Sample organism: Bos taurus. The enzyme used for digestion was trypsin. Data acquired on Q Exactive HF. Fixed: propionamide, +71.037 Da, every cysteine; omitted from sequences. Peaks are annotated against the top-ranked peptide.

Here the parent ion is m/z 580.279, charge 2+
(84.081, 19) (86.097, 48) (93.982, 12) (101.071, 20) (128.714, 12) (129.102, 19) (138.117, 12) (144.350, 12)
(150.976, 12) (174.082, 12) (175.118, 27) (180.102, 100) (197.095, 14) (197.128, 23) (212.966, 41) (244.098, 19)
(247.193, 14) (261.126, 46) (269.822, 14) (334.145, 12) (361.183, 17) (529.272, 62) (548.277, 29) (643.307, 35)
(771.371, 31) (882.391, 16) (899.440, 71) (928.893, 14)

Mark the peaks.
imm(L/I) 86.10, imm(Q) 101.07, y1 175.12, b2-64 197.13, b2 261.13, y3 361.18, y5 529.27, precursor-64^2 548.28, y7 771.37

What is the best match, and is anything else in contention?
{"LM[+15.9949]QQNPAGER": "99%"}

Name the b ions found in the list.
b2.

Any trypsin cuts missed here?
There are none.

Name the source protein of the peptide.
Arginyl-tRNA--protein transferase 1 (ATE1, A0AAA9SIF0), residues 220 to 229.